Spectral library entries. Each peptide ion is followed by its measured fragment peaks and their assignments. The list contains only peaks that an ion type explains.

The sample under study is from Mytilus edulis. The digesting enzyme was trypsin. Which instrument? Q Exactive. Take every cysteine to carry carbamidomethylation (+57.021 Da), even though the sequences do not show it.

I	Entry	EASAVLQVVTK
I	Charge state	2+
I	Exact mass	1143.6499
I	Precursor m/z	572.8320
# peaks
84.045=45 = imm. E-H2O|84.081=55 = imm. K-NH3|86.097=94 = imm. L/I|101.071=28 = imm. Q|102.055=25 = a1
129.102=51 = y1-H2O|130.086=22 = y1-NH3|131.081=22 = int AS-CO|143.118=13 = int AV-CO|147.112=35 = y1
159.076=22 = int AS|171.112=12 = int AV|173.092=55 = a2|183.076=29 = b2-H2O|185.165=15 = int VL-CO
200.139=10 = int QV-CO|201.087=19 = b2|201.122=9 = int VT|213.158=10 = int VL|228.133=11 = int QV
240.133=8 = int SAV-H2O|242.149=29 = int LQ|248.160=36 = y2|258.144=18 = int SAV|270.107=39 = b3-H2O
288.118=8 = b3|341.145=47 = b4-H2O|341.216=43 = int VLQ|347.228=29 = y3|440.283=18 = int VLQV
446.297=31 = y4|557.327=14 = y5-NH3|564.312=17 = precursor-NH3 2+|687.438=100 = y6|786.505=39 = y7
857.540=14 = y8|944.576=29 = y9
Conf.: almost certain

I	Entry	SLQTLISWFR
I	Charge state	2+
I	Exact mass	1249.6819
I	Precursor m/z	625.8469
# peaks
101.071=49 = imm. Q|120.081=96 = imm. F|159.091=15 = imm. W|173.128=100 = a2|175.118=25 = y1
187.144=17 = int TL-CO|199.180=57 = int LI-CO|201.123=29 = b2|212.103=50 = int QT-H2O|215.139=5 = int TL
227.175=20 = int LI|230.113=12 = int QT|242.150=5 = int LQ|274.117=6 = int SW|305.161=12 = y2-NH3
322.187=6 = y2|328.223=7 = int TLI|329.182=6 = b3|412.218=15 = b4-H2O|430.229=5 = b4
491.242=5 = y3-NH3|508.266=20 = y3|516.784=16 = y8-H2O 2+|595.297=73 = y4|708.380=74 = y5
821.467=43 = y6|922.512=82 = y7|1032.560=13 = y8-H2O|1033.549=21 = y8-NH3|1050.573=35 = y8
Conf.: almost certain

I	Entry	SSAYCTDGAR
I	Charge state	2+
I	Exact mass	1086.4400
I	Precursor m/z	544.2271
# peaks
112.087=3 = imm. R-NH3|129.066=9 = int GA|133.043=13 = imm. C(cam)|136.075=64 = imm. Y|147.076=27 = a2
157.060=44 = b2-H2O|158.092=3 = y1-NH3|175.071=20 = b2|175.118=28 = y1|207.112=24 = int AY-CO
228.097=57 = b3-H2O|235.107=2 = int AY|246.108=13 = b3|303.177=57 = y3|324.099=7 = int YC
340.143=3 = y6 2+|381.175=2 = a4|409.173=2 = b4|418.205=13 = y4|421.676=9 = y7 2+
434.133=2 = int CTDG|519.251=52 = y5|661.274=2 = y6-H2O|662.258=3 = y6-NH3|679.281=100 = y6
842.343=62 = y7|913.382=35 = y8
Conf.: almost certain

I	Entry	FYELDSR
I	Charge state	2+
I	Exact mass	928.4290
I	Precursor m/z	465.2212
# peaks
84.045=10 = imm. E-H2O|86.096=70 = imm. L/I|88.039=3 = imm. D|102.055=8 = imm. E|120.080=100 = imm. F
136.075=90 = imm. Y|158.092=7 = y1-NH3|175.118=17 = y1|245.123=3 = y2-NH3|262.150=55 = y2
283.142=35 = a2|311.139=5 = b2|377.175=2 = y3|490.261=11 = y4|601.289=7 = y5-H2O
619.301=40 = y5|782.363=15 = y6
Conf.: almost certain